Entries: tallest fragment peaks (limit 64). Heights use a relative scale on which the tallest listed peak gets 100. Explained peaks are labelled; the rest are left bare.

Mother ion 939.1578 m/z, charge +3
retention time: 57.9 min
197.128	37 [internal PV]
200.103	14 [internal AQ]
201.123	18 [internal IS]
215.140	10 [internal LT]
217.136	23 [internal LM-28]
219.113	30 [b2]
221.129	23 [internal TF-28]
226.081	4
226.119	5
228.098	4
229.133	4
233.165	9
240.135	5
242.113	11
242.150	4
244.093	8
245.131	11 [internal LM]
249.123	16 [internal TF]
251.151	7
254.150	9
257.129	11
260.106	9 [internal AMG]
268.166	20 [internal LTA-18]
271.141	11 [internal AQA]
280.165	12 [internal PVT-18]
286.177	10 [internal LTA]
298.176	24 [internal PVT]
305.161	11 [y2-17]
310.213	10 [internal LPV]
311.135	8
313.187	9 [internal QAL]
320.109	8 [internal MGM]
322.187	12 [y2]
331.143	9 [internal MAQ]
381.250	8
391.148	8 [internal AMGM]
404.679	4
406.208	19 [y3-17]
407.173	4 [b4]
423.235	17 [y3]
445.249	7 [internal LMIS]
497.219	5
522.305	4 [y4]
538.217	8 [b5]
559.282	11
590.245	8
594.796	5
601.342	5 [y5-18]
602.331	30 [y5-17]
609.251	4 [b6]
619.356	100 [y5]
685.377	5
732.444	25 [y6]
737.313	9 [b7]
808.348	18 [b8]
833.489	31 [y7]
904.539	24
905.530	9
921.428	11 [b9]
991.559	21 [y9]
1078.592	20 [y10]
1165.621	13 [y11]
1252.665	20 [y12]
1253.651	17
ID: FAMGMAQALLTALMISSSSATLPVTFR, 99%
Modified residues: none; Elemental formula: C125H207N31O36S3; Cleavages seen: 17 of 26; Protein match: Excitatory amino acid transporter 3 (SLC1A1, P43005); Residues: 316-342; Species: Homo sapiens; Observed mass: 2814.452 Da; Order not shown by the fragments: F1-A2, M3-G4, L10-I15, S19-A20, F26-R27

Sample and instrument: The biological source of the sample is Homo sapiens. Sample details: material: urinary exosomes. Proteins were cut into peptides with trypsin. Fragmented using HCD.